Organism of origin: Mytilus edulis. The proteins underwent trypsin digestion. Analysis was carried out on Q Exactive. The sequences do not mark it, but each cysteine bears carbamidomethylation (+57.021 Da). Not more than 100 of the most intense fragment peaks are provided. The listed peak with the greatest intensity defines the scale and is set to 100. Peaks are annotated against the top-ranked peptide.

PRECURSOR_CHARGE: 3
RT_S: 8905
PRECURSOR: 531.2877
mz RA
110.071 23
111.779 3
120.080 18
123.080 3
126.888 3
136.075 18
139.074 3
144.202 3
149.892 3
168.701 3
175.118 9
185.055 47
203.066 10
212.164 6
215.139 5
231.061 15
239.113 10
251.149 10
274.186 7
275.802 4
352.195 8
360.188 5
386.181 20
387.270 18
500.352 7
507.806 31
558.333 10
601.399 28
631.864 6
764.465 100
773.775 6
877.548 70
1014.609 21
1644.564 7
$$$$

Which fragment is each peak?
175.118 y1 +R | 274.186 y2 +V | 387.270 y3 +I | 500.352 y4 +L | 601.399 y5 +T | 764.465 y6 +Y | 877.548 y7 +L | 1014.609 y8 +H | 507.806 y8^2 | 558.333 y9^2 +T | 631.864 y10^2 +F | 231.061 b2 +DD | 203.066 a2 | 215.139 int TL | 239.113 int TH | 251.149 int HL | 352.195 int THL | 386.181 int FTH | 110.071 Imm-H | 120.080 Imm-F | 136.075 Imm-Y

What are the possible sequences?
{"DDVFTHLYTLIVR": 0.99}

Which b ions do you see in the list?
b2.